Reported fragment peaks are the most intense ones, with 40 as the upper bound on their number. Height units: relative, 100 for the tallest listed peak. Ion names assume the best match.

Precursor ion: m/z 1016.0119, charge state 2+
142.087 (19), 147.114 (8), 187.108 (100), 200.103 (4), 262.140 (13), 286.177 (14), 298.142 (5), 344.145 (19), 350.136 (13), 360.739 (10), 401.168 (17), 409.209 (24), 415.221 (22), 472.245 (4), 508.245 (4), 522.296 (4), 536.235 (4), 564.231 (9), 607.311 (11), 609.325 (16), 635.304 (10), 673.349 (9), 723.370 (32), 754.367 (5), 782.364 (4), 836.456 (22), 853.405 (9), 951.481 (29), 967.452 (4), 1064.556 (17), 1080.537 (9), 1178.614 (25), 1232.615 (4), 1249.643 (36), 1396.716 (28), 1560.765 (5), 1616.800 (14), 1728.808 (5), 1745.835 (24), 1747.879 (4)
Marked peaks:
y1 +K: 147.114
y2 +D: 262.140
y3 +F: 409.209
y4 +L: 522.296
y5 +S: 609.325
y6 +N: 723.370
y7 +I: 836.456
y8 +D: 951.481
y9 +I: 1064.556
y10 +N: 1178.614
y11 +A: 1249.643
y12 +F: 1396.716
y14 +GY: 1616.800
y15 +E: 1745.835
b2 +VK[Carboxymethyl]: 286.177
b3 +E: 415.221
b4 +G: 472.245
b5 +Y: 635.304
b6 +F: 782.364
b7 +A: 853.405
b8 +N: 967.452
b9 +I: 1080.537
y11-NH3: 1232.615
y15-NH3: 1728.808
a5: 607.311
internal EGY: 350.136
internal K[Carboxymethyl]EGY: 536.235
Likeliest peptide: VK[Carboxymethyl]EGYFANIDINSLFDK
Chance of being right: 70%
Could also be: -
Neutral mass: 2030.009 Da

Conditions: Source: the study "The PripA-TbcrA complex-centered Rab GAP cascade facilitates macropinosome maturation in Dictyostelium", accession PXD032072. Sample origin: Dictyostelium discoideum. The study identifies the PripA-TbcrA complex acting as a Rab GAP cascade during macropinosome maturation in Dictyostelium. Proteins bound to PripA-GFP were pulled down with anti-GFP beads, separated by SDS-PAGE, and each lane was cut into three slices for LC-MS/MS. The proteins had been digested by trypsin. Instrument = Q Exactive; fragmentation = HCD.